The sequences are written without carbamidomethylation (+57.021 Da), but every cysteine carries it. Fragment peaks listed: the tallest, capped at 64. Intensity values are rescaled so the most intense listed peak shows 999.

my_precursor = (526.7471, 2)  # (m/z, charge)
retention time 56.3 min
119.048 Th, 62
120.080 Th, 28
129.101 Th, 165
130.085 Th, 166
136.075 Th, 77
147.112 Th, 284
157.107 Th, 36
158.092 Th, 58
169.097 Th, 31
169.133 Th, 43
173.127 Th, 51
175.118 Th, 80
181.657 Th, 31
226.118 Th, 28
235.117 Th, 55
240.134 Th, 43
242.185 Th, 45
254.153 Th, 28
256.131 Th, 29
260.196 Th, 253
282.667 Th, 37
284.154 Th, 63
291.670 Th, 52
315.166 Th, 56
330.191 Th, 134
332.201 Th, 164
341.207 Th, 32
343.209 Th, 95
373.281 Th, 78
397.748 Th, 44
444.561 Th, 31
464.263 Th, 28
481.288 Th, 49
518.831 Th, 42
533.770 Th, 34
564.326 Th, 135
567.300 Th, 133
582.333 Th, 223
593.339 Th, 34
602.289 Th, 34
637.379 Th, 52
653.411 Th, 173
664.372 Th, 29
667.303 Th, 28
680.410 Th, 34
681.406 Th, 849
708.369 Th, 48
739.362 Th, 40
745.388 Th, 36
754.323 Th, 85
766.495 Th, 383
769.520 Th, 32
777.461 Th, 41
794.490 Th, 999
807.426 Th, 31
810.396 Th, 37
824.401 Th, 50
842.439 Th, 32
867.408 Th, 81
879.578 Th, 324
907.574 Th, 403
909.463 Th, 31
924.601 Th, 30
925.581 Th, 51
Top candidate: NALSTEMMR, probable
Formula: C41H73N13O15S2
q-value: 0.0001
Organism: Mycobacterium tuberculosis
Neutral mass: 1051.480 Da
Order not fixed by the main ion series: N1-A2, T5-M8
Annotated peaks: {"754.323": "y6", "867.408": "y7", "175.118": "y1", "158.092": "a2", "157.107": "y1-H2O", "667.303": "y5"}
Likely co-fragmented peptide: RQPVTVLLK (2+), giving y1 147.112, y2 260.196, y3 373.281, b4 481.288, b5 582.333, b6 681.406, y7 769.520, b7 794.490, b8 907.574

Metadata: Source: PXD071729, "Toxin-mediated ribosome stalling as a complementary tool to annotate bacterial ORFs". Organism: Mycobacterium tuberculosis H37Rv. Peptides were generated by digestion with trypsin. The instrument in this experiment was Orbitrap Eclipse.